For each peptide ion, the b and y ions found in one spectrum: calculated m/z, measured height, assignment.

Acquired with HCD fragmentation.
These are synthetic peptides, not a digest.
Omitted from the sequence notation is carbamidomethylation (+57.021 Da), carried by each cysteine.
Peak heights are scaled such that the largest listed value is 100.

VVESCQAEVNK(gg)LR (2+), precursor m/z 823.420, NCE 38
    175.1190|27 y1
    199.1441|48 b2
    288.2030|10 y2
    328.1867|8 b3
    530.3409|15 y3
    644.3839|45 y4
    743.4523|44 y5
    872.4948|66 y6
    943.5320|100 y7
    1071.5906|49 y8
    1231.6212|30 y9
    1318.6532|45 y10
    1447.6958|36 y11

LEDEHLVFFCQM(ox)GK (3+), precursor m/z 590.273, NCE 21
    147.1128|1 y1
    204.1343|3 y2
    243.1339|32 b2
    312.6348|1 b5^2
    320.1331|7 y5^2
    351.1697|4 y3
    358.1609|3 b3
    369.1768|15 b6^2
    393.6673|24 y6^2
    418.7111|23 b7^2
    467.2015|29 y7^2
    479.2282|13 y4
    492.2453|16 b8^2
    516.7357|4 y8^2
    565.7795|7 b9^2
    573.2777|1 y9^2
    624.2624|8 b5
    639.2589|40 y5
    641.8072|3 y10^2
    645.7948|3 b10^2
    706.3285|6 y11^2
    709.8241|2 b11^2
    737.3464|14 b6
    763.8420|100 y12^2
    783.3418|3 b12^2
    786.3273|34 y6
    828.3633|53 y13^2
    836.4149|27 b7
    933.3958|32 y7
    983.4833|19 b8
    1032.4641|5 y8
    1130.5516|4 b9
    1145.5482|1 y9

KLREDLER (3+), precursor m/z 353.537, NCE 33
    175.1190|22 y1
    304.1616|8 y2
    409.2118|11 y6^2
    417.2456|19 y3
    465.7538|100 y7^2
    532.2725|5 y4
    661.3151|13 y5

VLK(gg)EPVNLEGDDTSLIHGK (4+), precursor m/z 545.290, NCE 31
    147.1128|19 y1
    204.1343|39 y2
    213.1598|51 b2
    228.1525|3 b3^2
    327.7003|9 y6^2
    341.1932|100 y3
    378.2242|15 y7^2
    390.7343|7 b6^2
    428.8859|3 y12^3
    435.7376|13 y8^2
    447.7558|5 b7^2
    454.2773|40 y4
    455.2976|18 b3
    493.2511|9 y9^2
    504.2979|5 b8^2
    521.7618|61 y10^2
    532.2739|5 y15^3
    567.3613|26 y5
    584.3402|30 b4
    586.2831|50 y11^2
    642.8251|39 y12^2
    654.3933|50 y6
    656.0007|11 y17^3
    681.3930|19 b5
    693.6954|11 y18^3
    699.8466|33 y13^2
    749.3808|5 y14^2
    755.4410|35 y7
    780.4614|23 b6
    797.9072|21 y15^2
    870.4680|23 y8
    894.5043|19 b7
    919.4807|9 b16^2
    985.4949|17 y9
    1042.5164|75 y10
    1171.5590|33 y11